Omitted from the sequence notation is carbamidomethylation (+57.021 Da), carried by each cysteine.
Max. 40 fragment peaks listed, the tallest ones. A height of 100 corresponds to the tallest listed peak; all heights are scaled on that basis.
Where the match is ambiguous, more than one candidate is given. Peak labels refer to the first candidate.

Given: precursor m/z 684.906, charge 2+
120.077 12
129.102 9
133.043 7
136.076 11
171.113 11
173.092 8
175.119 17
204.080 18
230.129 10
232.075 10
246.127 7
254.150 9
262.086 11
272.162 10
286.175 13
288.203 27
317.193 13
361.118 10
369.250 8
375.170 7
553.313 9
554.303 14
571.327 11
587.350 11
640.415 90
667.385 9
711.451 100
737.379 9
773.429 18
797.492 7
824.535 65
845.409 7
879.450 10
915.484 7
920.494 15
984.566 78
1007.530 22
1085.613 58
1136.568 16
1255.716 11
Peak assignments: 175.119 [y1], 317.193 [y3], 640.415 [y6], 711.451 [y7], 824.535 [y8], 984.566 [y9], 1085.613 [y10], 1255.716 [y12], 171.113 [b2], 254.150 [internal-GLT-H2O], 262.086 [internal-TC], 272.162 [internal-GLT], 369.250 [internal-ILAA], 375.170 [internal-LTC], 133.043 [immonium C(cam)]
Candidates, best first: {"IGLTCIAPILAAR": "99%"}
Modifications: only the fixed ones; Protein: DJ-1/PfpI domain-containing protein (g.25156, A0A1B6FG62); Residues: 56-68; Observed mass: 1367.797 Da; Termini: one end was not made by the enzyme; Order not fixed by the main ion series: P8-L10

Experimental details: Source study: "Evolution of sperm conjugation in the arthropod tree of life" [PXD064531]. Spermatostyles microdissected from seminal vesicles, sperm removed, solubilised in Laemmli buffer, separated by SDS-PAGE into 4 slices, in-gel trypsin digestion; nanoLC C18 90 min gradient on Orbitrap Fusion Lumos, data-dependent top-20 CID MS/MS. Experimental condition: organism: Cuerna striata; material: spermatostyles (pooled from several males); extract: SDS-PAGE gel slice, in-gel tryptic digest; fraction: gel slice 4. Enzyme: trypsin. The mass spectrometer was Orbitrap Fusion Lumos.